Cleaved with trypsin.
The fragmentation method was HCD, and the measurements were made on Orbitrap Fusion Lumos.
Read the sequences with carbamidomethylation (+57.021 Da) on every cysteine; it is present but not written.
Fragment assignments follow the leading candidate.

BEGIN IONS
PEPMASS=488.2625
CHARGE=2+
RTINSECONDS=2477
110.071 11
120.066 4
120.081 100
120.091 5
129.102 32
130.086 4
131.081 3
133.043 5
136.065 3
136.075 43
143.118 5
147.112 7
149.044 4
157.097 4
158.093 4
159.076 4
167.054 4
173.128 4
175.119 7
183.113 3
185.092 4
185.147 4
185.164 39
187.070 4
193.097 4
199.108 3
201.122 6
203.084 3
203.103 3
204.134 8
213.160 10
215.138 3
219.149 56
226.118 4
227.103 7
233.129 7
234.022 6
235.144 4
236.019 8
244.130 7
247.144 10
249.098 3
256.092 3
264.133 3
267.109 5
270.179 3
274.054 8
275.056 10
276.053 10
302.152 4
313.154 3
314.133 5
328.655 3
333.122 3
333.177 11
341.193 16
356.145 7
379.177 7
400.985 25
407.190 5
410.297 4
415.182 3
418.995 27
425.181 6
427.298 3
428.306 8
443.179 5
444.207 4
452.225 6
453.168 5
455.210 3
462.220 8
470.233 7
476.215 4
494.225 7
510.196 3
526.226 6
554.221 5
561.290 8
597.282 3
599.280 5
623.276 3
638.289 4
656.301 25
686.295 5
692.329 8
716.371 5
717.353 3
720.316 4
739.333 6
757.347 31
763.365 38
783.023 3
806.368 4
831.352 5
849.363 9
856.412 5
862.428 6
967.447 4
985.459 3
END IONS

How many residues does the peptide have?
The peptide has 9 residues.

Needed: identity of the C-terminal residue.
K = lysine.

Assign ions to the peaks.
147.11 (y1 +K); 333.18 (y3 +GE); 462.22 (y4 +E); 561.29 (y5 +V); 692.33 (y6 +M); 763.37 (y7 +A); 862.43 (y8 +V); 213.16 (b2 +LV); 129.10 (y1-H2O); 130.09 (y1-NH3); 444.21 (y4-H2O); 185.16 (a2)

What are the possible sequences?
LVAMVEGEK
Conf.: 99%
Likely co-fragmented peptide: FVYDKSPEEVTGEEHGK [z=4] - 204.13 (y2); 247.14 (b2); 341.19 (y3); 470.23 (y4); 599.28 (y5); 656.30 (y6); 757.35 (y7); 856.41 (y8); 985.46 (y9)